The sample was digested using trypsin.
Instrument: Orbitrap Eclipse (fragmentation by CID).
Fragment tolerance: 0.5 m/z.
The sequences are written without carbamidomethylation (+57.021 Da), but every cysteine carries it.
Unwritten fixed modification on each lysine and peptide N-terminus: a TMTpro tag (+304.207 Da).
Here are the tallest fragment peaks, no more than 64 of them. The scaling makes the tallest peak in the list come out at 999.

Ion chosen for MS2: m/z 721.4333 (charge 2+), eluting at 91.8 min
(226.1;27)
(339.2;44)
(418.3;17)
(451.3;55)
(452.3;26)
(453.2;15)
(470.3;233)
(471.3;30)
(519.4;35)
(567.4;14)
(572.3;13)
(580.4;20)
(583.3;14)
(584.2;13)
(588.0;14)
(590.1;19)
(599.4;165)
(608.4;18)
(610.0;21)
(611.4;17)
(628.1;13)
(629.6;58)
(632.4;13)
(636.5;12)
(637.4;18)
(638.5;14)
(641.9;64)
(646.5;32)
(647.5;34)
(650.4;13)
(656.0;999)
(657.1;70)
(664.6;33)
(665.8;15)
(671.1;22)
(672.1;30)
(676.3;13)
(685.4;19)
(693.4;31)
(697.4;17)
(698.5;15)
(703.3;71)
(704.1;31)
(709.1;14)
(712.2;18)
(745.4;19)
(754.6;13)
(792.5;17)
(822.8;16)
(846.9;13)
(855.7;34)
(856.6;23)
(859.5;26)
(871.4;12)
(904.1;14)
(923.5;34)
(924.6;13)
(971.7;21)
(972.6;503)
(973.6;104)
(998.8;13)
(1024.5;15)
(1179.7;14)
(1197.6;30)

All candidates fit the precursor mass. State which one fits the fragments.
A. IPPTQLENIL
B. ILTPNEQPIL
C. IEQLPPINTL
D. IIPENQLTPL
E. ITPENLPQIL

Candidate E. b and y ions with a match: 3 for A, 7 for B, 2 for C, 5 for D and 11 for E.

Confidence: almost certain
Assignments:
972.6	b6
470.3	y4
599.4	b3-NH3
973.6	b6 M+1
519.4	b2
923.5	y8
1197.6	b8
471.3	y4 M+1
859.5	b5
924.6	y8 M+1